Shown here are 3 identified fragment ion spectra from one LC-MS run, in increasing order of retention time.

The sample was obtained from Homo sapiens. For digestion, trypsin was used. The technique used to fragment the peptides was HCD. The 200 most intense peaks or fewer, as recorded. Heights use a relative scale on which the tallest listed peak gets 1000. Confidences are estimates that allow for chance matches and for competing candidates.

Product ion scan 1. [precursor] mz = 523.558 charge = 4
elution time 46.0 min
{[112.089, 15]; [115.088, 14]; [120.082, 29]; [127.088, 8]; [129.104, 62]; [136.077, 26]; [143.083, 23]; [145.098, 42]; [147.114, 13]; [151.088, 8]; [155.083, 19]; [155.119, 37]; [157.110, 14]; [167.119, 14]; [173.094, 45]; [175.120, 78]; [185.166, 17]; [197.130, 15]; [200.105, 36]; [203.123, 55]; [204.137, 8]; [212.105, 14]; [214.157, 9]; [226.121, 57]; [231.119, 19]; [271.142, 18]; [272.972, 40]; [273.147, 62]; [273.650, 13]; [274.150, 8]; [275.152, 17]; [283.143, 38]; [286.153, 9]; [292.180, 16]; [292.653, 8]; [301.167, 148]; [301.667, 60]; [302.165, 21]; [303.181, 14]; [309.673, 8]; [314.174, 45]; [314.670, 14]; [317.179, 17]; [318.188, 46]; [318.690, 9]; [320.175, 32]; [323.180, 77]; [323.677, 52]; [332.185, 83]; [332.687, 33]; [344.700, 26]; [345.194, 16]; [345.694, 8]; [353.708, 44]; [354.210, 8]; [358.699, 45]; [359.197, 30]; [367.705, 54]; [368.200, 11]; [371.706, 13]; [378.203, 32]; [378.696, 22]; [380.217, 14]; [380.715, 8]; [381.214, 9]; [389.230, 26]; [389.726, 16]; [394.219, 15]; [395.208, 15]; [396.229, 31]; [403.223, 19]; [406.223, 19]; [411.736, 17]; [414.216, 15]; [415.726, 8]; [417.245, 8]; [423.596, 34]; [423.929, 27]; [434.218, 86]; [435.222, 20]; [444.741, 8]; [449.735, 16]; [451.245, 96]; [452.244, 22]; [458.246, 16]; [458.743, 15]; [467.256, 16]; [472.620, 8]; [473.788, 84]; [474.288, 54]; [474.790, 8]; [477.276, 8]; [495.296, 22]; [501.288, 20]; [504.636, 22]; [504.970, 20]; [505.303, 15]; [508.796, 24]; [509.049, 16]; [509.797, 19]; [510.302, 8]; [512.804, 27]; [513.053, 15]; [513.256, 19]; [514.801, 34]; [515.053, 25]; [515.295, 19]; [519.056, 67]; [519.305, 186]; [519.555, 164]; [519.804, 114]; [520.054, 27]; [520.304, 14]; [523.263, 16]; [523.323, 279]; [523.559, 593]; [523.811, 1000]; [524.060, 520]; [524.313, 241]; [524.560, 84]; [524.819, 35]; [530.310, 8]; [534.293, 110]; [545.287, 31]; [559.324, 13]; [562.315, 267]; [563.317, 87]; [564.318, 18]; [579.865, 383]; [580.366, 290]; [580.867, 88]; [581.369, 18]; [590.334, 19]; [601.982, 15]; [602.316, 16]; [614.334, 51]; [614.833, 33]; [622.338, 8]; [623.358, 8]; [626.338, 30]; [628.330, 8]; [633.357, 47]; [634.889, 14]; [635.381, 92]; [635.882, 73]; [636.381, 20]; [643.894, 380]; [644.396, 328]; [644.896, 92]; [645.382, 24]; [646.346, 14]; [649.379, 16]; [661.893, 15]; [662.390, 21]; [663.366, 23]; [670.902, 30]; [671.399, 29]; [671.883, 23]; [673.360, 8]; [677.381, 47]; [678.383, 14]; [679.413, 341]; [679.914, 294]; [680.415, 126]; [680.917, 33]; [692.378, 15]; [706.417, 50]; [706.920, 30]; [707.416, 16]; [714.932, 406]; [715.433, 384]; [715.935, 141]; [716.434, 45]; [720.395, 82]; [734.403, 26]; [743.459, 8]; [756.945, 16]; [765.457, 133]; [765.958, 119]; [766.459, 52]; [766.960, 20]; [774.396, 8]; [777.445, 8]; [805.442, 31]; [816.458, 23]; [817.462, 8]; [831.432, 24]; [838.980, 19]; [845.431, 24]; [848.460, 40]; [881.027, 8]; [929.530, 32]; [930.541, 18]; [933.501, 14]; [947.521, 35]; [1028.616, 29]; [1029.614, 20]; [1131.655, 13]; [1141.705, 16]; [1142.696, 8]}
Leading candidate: RYNKTAAQIVLRFNIQR
Chance of being right: 99%
From protein: Aldo-keto reductase family 1 member D1 (AKR1D1, P51857)
Organism: Homo sapiens
Neutral mass: 2090.203 Da
Order not fixed by the main ion series: R1-Y2, I9-V10
Ions assigned: 112.09 -> imm R-NH3 | 115.09 -> internal-AA-CO | 120.08 -> imm F | 136.08 -> imm Y | 143.08 -> internal-AA | 145.10 -> internal-TA-CO | 155.08 -> internal-TA-H2O | 157.11 -> y1-H2O | 173.09 -> internal-TA | 175.12 -> y1 | 200.11 -> internal-AQ | 271.14 -> internal-AAQ | 273.15 -> b4-NH3^2+ | 273.65 -> b4-NH3^2+ iso1 | 274.15 -> b4-NH3^2+ iso2 | 286.15 -> y2-NH3 | 292.18 -> a2 | 303.18 -> y2 | 320.18 -> b2 | 323.18 -> b5-H2O^2+ | 332.19 -> b5^2+ | 332.69 -> b5^2+ iso1 | 358.70 -> b6-H2O^2+ | 359.20 -> b6-H2O^2+ iso1 | 367.71 -> b6^2+ | 394.22 -> b7-H2O^2+ | 403.22 -> b7^2+ | 406.22 -> a3 | 417.25 -> y6^2+ | 434.22 -> b3 | 435.22 -> b3 iso1 | 458.25 -> b8-H2O^2+ | 467.26 -> b8^2+ | 473.79 -> y7^2+ | 474.29 -> y7^2+ iso1 | 474.79 -> y7^2+ iso2 | 519.06 -> prec-H2O^4+ | 519.31 -> prec-NH3^4+ | 519.56 -> prec-NH3^4+ iso1 | 519.80 -> prec-NH3^4+ iso2 | 520.05 -> prec-NH3^4+ iso3 | 523.56 -> prec^4+ | 523.81 -> prec^4+ iso1 | 524.06 -> prec^4+ iso2 | 524.31 -> prec^4+ iso3 | 530.31 -> y4 | 545.29 -> b4-NH3 | 559.32 -> b14^3+ | 562.32 -> b4 | 563.32 -> b4 iso1 | 564.32 -> b4 iso2 | 579.87 -> y9^2+ | 580.37 -> y9^2+ iso1 | 580.87 -> y9^2+ iso2 | 581.37 -> y9^2+ iso3 | 635.38 -> y10-NH3^2+ | 635.88 -> y10-NH3^2+ iso1 | 636.38 -> y10-NH3^2+ iso2 | 643.89 -> y10^2+ | 644.40 -> y10^2+ iso1 | 644.90 -> y10^2+ iso2 | 663.37 -> b5 | 670.90 -> y11-NH3^2+ | 671.40 -> y11-NH3^2+ iso1 | 677.38 -> y5 | 678.38 -> y5 iso1 | 679.41 -> y11^2+ | 679.91 -> y11^2+ iso1 | 680.42 -> y11^2+ iso2 | 680.92 -> y11^2+ iso3 | 706.42 -> y12-NH3^2+ | 706.92 -> y12-NH3^2+ iso1 | 707.42 -> y12-NH3^2+ iso2 | 714.93 -> y12^2+ | 715.43 -> y12^2+ iso1 | 715.94 -> y12^2+ iso2 | 716.43 -> y12^2+ iso3 | 734.40 -> b6 | 756.95 -> y13-NH3^2+ | 765.46 -> y13^2+ | 765.96 -> y13^2+ iso1 | 766.46 -> y13^2+ iso2 | 766.96 -> y13^2+ iso3 | 777.45 -> a7 | 805.44 -> b7 | 816.46 -> y6-NH3 | 817.46 -> y6-NH3 iso1 | 933.50 -> b8 | 1028.62 -> y8-NH3 | 1029.61 -> y8-NH3 iso1 | 1141.71 -> y9-NH3

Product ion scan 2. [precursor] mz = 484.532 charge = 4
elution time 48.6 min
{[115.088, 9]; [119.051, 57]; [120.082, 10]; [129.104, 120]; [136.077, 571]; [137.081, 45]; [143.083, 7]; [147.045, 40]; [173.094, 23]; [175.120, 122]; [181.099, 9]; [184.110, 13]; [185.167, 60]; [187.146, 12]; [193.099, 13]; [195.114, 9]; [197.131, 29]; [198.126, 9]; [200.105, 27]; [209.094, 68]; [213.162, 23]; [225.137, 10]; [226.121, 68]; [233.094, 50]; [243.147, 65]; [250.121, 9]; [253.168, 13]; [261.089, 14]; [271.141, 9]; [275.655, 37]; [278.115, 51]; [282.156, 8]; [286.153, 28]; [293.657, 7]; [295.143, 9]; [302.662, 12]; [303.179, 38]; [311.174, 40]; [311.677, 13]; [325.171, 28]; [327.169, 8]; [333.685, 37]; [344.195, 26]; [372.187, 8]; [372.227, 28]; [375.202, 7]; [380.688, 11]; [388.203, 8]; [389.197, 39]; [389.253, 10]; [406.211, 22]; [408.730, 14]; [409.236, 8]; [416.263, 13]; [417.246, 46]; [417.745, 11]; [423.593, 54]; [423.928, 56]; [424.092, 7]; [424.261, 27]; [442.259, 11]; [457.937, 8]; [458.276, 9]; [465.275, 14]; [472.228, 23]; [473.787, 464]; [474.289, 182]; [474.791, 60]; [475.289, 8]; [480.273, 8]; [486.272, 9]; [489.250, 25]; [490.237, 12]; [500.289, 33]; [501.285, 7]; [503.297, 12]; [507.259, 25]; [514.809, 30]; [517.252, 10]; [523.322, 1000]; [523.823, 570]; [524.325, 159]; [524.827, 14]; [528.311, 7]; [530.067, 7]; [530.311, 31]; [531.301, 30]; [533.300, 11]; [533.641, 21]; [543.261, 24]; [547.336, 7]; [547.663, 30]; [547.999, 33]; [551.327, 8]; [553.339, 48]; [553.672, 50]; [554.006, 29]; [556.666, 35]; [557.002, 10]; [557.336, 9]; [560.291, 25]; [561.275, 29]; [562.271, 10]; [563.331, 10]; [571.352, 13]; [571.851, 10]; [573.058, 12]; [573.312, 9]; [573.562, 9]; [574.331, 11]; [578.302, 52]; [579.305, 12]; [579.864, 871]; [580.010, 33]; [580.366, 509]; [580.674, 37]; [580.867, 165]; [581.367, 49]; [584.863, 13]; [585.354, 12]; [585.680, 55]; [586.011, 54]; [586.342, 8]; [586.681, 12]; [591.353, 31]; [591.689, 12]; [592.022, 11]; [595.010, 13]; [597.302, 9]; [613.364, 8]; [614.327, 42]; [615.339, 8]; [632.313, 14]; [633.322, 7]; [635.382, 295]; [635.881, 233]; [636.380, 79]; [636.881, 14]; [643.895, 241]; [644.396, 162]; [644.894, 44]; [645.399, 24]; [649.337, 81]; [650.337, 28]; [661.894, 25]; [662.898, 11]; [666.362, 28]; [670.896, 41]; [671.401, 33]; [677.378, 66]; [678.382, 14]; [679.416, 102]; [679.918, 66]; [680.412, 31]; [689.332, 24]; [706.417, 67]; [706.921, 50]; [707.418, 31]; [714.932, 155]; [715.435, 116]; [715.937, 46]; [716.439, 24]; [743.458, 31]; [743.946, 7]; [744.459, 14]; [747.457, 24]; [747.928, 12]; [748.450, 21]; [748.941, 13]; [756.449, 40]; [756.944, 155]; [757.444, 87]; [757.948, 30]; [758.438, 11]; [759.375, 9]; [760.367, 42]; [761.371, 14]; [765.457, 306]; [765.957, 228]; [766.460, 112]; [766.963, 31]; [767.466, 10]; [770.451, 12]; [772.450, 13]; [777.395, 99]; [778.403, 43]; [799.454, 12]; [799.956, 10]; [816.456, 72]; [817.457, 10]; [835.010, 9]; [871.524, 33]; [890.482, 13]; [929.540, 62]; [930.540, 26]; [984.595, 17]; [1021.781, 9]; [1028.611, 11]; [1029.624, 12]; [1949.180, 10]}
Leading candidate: YNKTAAQIVLRFNIQR
Chance of being right: 99%
From protein: Aldo-keto reductase family 1 member D1 (AKR1D1, P51857)
Organism: Homo sapiens
Neutral mass: 1934.099 Da
Order not fixed by the main ion series: none
Ions assigned: 115.09 -> internal-AA-CO | 120.08 -> imm F | 136.08 -> imm Y | 137.08 -> imm Y iso1 | 143.08 -> internal-AA | 173.09 -> internal-TA | 175.12 -> y1 | 185.17 -> internal-IV-CO | 200.11 -> internal-AQ | 213.16 -> internal-IV | 243.15 -> internal-NK | 250.12 -> a2 | 261.09 -> b2-NH3 | 271.14 -> internal-AAQ | 278.12 -> b2 | 286.15 -> y2-NH3 | 303.18 -> y2 | 325.17 -> b6^2+ | 344.20 -> internal-NKT | 372.23 -> internal-KTAA | 380.69 -> b7-NH3^2+ | 388.20 -> b3-H2O | 389.20 -> b7^2+ | 406.21 -> b3 | 408.73 -> y6-NH3^2+ | 409.24 -> y6-NH3^2+ iso1 | 416.26 -> y3 | 417.25 -> y6^2+ | 417.75 -> y6^2+ iso1 | 465.28 -> y7-NH3^2+ | 473.79 -> y7^2+ | 474.29 -> y7^2+ iso1 | 474.79 -> y7^2+ iso2 | 475.29 -> y7^2+ iso3 | 480.27 -> prec-NH3^4+ | 486.27 -> b9-H2O^2+ | 489.25 -> b4-H2O | 490.24 -> b4-NH3 | 507.26 -> b4 | 514.81 -> y8-NH3^2+ | 523.32 -> y8^2+ | 523.82 -> y8^2+ iso1 | 524.33 -> y8^2+ iso2 | 524.83 -> y8^2+ iso3 | 530.31 -> y4 | 553.34 -> y14^3+ | 553.67 -> y14^3+ iso1 | 554.01 -> y14^3+ iso2 | 560.29 -> b5-H2O | 561.28 -> b5-NH3 | 571.35 -> y9-NH3^2+ | 571.85 -> y9-NH3^2+ iso1 | 578.30 -> b5 | 579.31 -> b5 iso1 | 579.86 -> y9^2+ | 580.37 -> y9^2+ iso1 | 580.87 -> y9^2+ iso2 | 581.37 -> y9^2+ iso3 | 591.35 -> y15^3+ | 591.69 -> y15^3+ iso1 | 592.02 -> y15^3+ iso2 | 632.31 -> b6-NH3 | 633.32 -> b6-NH3 iso1 | 635.38 -> y10-NH3^2+ | 635.88 -> y10-NH3^2+ iso1 | 636.38 -> y10-NH3^2+ iso2 | 636.88 -> y10-NH3^2+ iso3 | 643.90 -> y10^2+ | 644.40 -> y10^2+ iso1 | 644.89 -> y10^2+ iso2 | 645.40 -> y10^2+ iso3 | 649.34 -> b6 | 650.34 -> b6 iso1 | 670.90 -> y11-NH3^2+ | 671.40 -> y11-NH3^2+ iso1 | 677.38 -> y5 | 678.38 -> y5 iso1 | 679.42 -> y11^2+ | 679.92 -> y11^2+ iso1 | 706.42 -> y12-NH3^2+ | 706.92 -> y12-NH3^2+ iso1 | 707.42 -> y12-NH3^2+ iso2 | 714.93 -> y12^2+ | 715.44 -> y12^2+ iso1 | 715.94 -> y12^2+ iso2 | 716.44 -> y12^2+ iso3 | 756.45 -> y13-H2O^2+ | 756.94 -> y13-NH3^2+ | 757.44 -> y13-NH3^2+ iso1 | 757.95 -> y13-NH3^2+ iso2 | 760.37 -> b7-NH3 | 761.37 -> b7-NH3 iso1 | 765.46 -> y13^2+ | 765.96 -> y13^2+ iso1 | 766.46 -> y13^2+ iso2 | 766.96 -> y13^2+ iso3 | 777.40 -> b7 | 778.40 -> b7 iso1 | 816.46 -> y6-NH3 | 817.46 -> y6-NH3 iso1 | 890.48 -> b8 | 929.54 -> y7-NH3 | 930.54 -> y7-NH3 iso1 | 1028.61 -> y8-NH3 | 1029.62 -> y8-NH3 iso1

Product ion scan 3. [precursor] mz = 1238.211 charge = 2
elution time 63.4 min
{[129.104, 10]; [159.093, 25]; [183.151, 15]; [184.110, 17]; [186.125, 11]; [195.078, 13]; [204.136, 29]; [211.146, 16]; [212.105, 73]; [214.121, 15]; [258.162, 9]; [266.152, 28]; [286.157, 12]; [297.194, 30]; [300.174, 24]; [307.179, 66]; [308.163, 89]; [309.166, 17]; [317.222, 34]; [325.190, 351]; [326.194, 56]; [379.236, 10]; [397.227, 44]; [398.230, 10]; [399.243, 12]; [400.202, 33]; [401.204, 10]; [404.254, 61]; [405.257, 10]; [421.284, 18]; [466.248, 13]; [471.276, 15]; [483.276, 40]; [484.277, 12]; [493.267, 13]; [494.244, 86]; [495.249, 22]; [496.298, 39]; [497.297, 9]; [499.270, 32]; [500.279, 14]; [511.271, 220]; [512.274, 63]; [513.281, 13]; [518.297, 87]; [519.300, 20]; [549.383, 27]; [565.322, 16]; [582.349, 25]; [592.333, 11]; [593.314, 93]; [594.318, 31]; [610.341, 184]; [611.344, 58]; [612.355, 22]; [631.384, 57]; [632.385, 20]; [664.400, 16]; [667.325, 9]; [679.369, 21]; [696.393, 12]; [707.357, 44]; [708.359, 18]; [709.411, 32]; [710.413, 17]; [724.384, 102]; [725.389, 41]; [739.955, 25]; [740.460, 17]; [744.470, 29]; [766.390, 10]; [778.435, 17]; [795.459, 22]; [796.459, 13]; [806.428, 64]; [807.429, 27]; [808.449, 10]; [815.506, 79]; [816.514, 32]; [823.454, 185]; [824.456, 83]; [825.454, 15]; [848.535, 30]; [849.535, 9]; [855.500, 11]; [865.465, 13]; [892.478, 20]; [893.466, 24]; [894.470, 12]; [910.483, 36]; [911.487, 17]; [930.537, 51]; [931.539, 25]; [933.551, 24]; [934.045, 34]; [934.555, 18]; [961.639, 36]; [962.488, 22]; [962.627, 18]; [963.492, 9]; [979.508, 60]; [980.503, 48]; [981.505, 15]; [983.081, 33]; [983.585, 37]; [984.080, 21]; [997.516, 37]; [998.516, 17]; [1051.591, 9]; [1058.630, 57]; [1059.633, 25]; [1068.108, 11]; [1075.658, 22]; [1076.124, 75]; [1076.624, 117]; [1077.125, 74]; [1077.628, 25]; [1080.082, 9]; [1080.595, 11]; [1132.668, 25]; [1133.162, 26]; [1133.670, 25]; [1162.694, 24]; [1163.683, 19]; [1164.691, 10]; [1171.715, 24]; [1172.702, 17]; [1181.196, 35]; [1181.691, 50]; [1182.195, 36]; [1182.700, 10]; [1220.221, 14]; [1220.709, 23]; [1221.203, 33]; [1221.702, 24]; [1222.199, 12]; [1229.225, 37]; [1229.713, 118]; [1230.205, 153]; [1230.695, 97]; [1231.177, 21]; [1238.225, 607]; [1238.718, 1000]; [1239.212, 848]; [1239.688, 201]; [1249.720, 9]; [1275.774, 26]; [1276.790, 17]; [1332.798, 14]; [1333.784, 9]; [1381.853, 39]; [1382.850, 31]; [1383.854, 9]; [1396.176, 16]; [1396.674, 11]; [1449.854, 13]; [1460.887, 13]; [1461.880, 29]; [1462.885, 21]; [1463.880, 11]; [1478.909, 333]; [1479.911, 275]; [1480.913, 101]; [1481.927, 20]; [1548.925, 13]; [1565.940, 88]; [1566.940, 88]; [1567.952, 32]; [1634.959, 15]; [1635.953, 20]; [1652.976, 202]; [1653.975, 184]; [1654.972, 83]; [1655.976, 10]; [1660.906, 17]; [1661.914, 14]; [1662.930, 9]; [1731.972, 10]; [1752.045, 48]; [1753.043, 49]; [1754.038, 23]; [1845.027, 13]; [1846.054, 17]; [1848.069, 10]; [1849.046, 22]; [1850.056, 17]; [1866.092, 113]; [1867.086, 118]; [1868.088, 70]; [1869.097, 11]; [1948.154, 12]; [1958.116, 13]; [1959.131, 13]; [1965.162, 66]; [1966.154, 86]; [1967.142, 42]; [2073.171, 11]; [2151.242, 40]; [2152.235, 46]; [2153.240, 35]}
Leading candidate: NPIWVNVSSPPLLKDALLNSLGK
Chance of being right: 99%
From protein: Aldo-keto reductase family 1 member D1 (AKR1D1, P51857)
Organism: Homo sapiens
Neutral mass: 2474.407 Da
Order not fixed by the main ion series: P11-L12, G22-K23
Ions assigned: 129.10 -> y1-H2O | 159.09 -> imm W | 183.15 -> internal-PI-CO | 184.11 -> a2 | 186.13 -> y2-H2O | 195.08 -> b2-NH3 | 204.14 -> y2 | 211.15 -> internal-PI | 212.11 -> b2 | 214.12 -> internal-VN | 258.16 -> internal-WV-CO | 286.16 -> internal-WV | 297.19 -> a3 | 300.17 -> internal-IW | 307.18 -> b3-H2O | 308.16 -> b3-NH3 | 309.17 -> b3-NH3 iso1 | 317.22 -> y3 | 325.19 -> b3 | 326.19 -> b3 iso1 | 397.23 -> internal-PIW | 398.23 -> internal-PIW iso1 | 399.24 -> internal-IWV | 400.20 -> internal-WVN | 401.20 -> internal-WVN iso1 | 404.25 -> y4 | 405.26 -> y4 iso1 | 421.28 -> internal-PPLL | 483.28 -> a4 | 484.28 -> a4 iso1 | 494.24 -> b4-NH3 | 495.25 -> b4-NH3 iso1 | 496.30 -> internal-PIWV | 497.30 -> internal-PIWV iso1 | 499.27 -> internal-WVNV | 511.27 -> b4 | 512.27 -> b4 iso1 | 513.28 -> b4 iso2 | 518.30 -> y5 | 519.30 -> y5 iso1 | 549.38 -> internal-PPLLK | 582.35 -> a5 | 592.33 -> b5-H2O | 593.31 -> b5-NH3 | 594.32 -> b5-NH3 iso1 | 610.34 -> b5 | 611.34 -> b5 iso1 | 631.38 -> y6 | 632.39 -> y6 iso1 | 696.39 -> a6 | 707.36 -> b6-NH3 | 708.36 -> b6-NH3 iso1 | 709.41 -> internal-PIWVNV | 710.41 -> internal-PIWVNV iso1 | 724.38 -> b6 | 725.39 -> b6 iso1 | 739.96 -> y14^2+ | 740.46 -> y14^2+ iso1 | 744.47 -> y7 | 795.46 -> a7 | 796.46 -> a7 iso1 | 806.43 -> b7-NH3 | 807.43 -> b7-NH3 iso1 | 815.51 -> y8 | 816.51 -> y8 iso1 | 823.45 -> b7 | 824.46 -> b7 iso1 | 825.45 -> b7 iso2 | 892.48 -> b8-H2O | 893.47 -> b8-NH3 | 894.47 -> b8-NH3 iso1 | 910.48 -> b8 | 911.49 -> b8 iso1 | 930.54 -> y9 | 931.54 -> y9 iso1 | 933.55 -> y18^2+ | 934.05 -> y18^2+ iso1 | 979.51 -> b9-H2O | 980.50 -> b9-H2O iso1 | 981.51 -> b9-H2O iso2 | 983.08 -> y19^2+ | 983.59 -> y19^2+ iso1 | 984.08 -> y19^2+ iso2 | 997.52 -> b9 | 998.52 -> b9 iso1 | 1058.63 -> y10 | 1059.63 -> y10 iso1 | 1076.12 -> y20^2+ | 1076.62 -> y20^2+ iso1 | 1077.13 -> y20^2+ iso2 | 1077.63 -> y20^2+ iso3 | 1132.67 -> y21^2+ | 1133.16 -> y21^2+ iso1 | 1133.67 -> y21^2+ iso2 | 1171.72 -> y11 | 1181.20 -> y22^2+ | 1181.69 -> y22^2+ iso1 | 1182.20 -> y22^2+ iso2 | 1182.70 -> y22^2+ iso3 | 1381.85 -> y13 | 1382.85 -> y13 iso1 | 1383.85 -> y13 iso2 | 1460.89 -> y14-H2O | 1461.88 -> y14-NH3 | 1462.89 -> y14-NH3 iso1 | 1463.88 -> y14-NH3 iso2 | 1478.91 -> y14 | 1479.91 -> y14 iso1 | 1480.91 -> y14 iso2 | 1481.93 -> y14 iso3 | 1548.93 -> y15-NH3 | 1565.94 -> y15 | 1566.94 -> y15 iso1 | 1567.95 -> y15 iso2 | 1634.96 -> y16-H2O | 1635.95 -> y16-NH3 | 1652.98 -> y16 | 1653.98 -> y16 iso1 | 1654.97 -> y16 iso2 | 1655.98 -> y16 iso3 | 1731.97 -> b16 | 1752.05 -> y17 | 1753.04 -> y17 iso1 | 1754.04 -> y17 iso2 | 1848.07 -> y18-H2O | 1849.05 -> y18-NH3 | 1850.06 -> y18-NH3 iso1 | 1866.09 -> y18 | 1867.09 -> y18 iso1 | 1868.09 -> y18 iso2 | 1869.10 -> y18 iso3 | 1958.12 -> b18 | 1959.13 -> b18 iso1 | 1965.16 -> y19 | 1966.15 -> y19 iso1 | 1967.14 -> y19 iso2 | 2151.24 -> y20 | 2152.24 -> y20 iso1 | 2153.24 -> y20 iso2